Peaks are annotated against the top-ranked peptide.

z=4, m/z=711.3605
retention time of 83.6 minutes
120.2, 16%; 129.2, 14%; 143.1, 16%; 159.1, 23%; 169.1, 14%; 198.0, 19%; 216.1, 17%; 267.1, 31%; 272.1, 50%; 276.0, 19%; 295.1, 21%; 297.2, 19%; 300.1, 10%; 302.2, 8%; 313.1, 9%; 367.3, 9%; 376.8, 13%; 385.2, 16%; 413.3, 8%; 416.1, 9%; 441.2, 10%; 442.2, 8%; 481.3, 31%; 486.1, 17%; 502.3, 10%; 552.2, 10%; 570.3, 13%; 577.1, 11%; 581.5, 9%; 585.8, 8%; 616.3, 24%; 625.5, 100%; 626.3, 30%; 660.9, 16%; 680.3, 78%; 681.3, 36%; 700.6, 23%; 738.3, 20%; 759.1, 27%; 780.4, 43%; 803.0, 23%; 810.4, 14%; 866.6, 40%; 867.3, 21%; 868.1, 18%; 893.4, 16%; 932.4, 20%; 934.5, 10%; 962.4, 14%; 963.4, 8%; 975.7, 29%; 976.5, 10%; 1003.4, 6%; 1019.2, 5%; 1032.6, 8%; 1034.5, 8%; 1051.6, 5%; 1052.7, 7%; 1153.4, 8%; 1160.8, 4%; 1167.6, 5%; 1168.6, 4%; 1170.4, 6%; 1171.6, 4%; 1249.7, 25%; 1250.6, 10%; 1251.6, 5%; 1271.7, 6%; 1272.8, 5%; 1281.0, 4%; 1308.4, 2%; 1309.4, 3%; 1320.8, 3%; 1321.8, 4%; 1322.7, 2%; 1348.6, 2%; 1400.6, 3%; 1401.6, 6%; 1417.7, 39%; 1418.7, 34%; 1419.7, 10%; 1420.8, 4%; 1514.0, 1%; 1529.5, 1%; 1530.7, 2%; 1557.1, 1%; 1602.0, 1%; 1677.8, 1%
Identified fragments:
y3 +HTK	385.2
y4 +T	486.1
y6 +PP	680.3
y9 +NKE	1051.6
y10^2 +T	577.1
y11 +P	1249.7
y11^2	625.5
y12 +A	1320.8
y12^2	660.9
y13 +P	1417.7
y14^2 +V	759.1
y17^2 +GAS	866.6
y18^2 +M	932.4
y19^2 +S	975.7
b2 +FF	295.1
b4 +AD	481.3
b6 +WL	780.4
b7 +I	893.4
y1-H2O	129.2
y3-H2O	367.3
y9-NH3	1034.5
b8-H2O	962.4
a2	267.1
imm. W	159.1
y6+i	681.3
b8-H2O+i	963.4
y11+i	1250.6
y13+i	1418.7
Proposed peptides:
1) FFADWLISMGASVPAPTNKEPPTHTK, 99%
Modified residues: none
Molecular formula: C131H196N32O37S
Precursor mass error: -1.1 ppm
Bond coverage: 15 of 25
Organism: Xenopus laevis
Observed mass: 2841.413 Da
Order not fixed by the main ion series: A3-D4, W5-L6, G10-S12, N18-E20, H24-K26

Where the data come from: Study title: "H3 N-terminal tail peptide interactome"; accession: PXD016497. Sample organism: Xenopus laevis. Experimental condition: material: egg extract; extract: biotinylated H3.3 N-terminal tail peptide pull-down, streptavidin beads. The proteins had been digested by trypsin. The mass spectrometer used was Orbitrap Fusion, with HCD as the fragmentation method. Fragments were measured at unit resolution, so match them within 0.5 m/z.